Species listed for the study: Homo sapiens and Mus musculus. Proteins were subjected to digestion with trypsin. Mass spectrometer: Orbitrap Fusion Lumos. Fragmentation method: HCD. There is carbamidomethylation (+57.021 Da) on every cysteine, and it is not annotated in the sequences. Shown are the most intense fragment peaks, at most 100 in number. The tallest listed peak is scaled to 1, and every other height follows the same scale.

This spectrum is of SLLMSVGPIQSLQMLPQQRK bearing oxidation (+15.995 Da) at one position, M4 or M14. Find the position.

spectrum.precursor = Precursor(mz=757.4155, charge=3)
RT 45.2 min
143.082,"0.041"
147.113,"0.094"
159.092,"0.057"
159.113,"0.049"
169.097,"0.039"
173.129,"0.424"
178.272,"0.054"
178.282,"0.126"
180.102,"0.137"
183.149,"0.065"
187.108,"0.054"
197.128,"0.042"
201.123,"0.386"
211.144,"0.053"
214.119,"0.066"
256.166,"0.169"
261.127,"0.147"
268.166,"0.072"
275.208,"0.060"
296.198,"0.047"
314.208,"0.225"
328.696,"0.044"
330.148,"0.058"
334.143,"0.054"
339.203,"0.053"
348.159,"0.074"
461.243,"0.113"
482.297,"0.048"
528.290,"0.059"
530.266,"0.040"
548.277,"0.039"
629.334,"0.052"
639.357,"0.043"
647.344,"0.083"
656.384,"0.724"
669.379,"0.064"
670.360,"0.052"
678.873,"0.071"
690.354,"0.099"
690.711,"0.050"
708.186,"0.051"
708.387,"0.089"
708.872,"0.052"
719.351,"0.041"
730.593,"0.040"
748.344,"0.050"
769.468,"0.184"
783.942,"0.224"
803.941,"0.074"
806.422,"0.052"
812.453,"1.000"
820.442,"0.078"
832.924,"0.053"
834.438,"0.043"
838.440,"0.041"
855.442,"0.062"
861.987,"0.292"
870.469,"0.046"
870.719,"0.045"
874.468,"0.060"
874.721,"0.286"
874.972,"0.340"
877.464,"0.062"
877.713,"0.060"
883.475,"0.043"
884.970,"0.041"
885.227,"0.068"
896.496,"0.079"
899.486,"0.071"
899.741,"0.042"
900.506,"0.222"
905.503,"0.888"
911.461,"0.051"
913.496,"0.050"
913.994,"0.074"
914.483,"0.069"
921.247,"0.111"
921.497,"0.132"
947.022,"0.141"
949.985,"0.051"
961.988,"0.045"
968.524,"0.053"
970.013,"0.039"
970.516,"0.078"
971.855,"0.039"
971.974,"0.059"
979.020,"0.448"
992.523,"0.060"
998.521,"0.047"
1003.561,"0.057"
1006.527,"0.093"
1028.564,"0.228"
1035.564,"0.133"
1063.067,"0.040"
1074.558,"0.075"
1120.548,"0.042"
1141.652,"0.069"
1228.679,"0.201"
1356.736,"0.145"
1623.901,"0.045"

Ion(s) y14^2 at 812.453, y15^2 at 861.987 and y16^2 at 905.503: match for M4, no match for M14. M4 is the modified position, so the peptide reads SLLM(+15.99)SVGPIQSLQMLPQQRK.

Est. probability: 99%
Peak identities: 812.453 y14^2, 905.503 y16^2, 656.384 y5, 979.020 y17^2, 173.129 a2, 201.123 b2, 861.987 y15^2, 1028.564 y8, 314.208 b3, 783.942 y13^2, 900.506 y7, 1228.679 y10, 769.468 y6, 261.127 internal-LM(+15.99), 1356.736 y11, 947.022 y17-CH4SO^2, 1035.564 y18^2, 461.243 b4, 147.113 y1, 647.344 b6, 896.496 b9-H2O, 970.516 y17-NH3^2, 803.941 y14-NH3^2, 348.159 internal-LM(+15.99)S, 268.166 internal-GPI, 678.873 y11^2, 1141.652 y9, 183.149 internal-PI-CO, 330.148 internal-LM(+15.99)S-H2O, 1003.561 y18-CH4SO^2, 334.143 internal-M(+15.99)SV, 187.108 internal-SV, 339.203 internal-PIQ, 211.144 internal-PI, 629.334 b6-H2O, 670.360 y11-NH3^2, 690.711 y18^3, 159.113 internal-SV-CO, 296.198 b3-H2O, 1623.901 y14, 328.696 y5^2, 639.357 y5-NH3, 883.475 y7-NH3, 530.266 b5-H2O, 548.277 b5, 169.097 internal-SV-H2O, 970.013 y17-H2O^2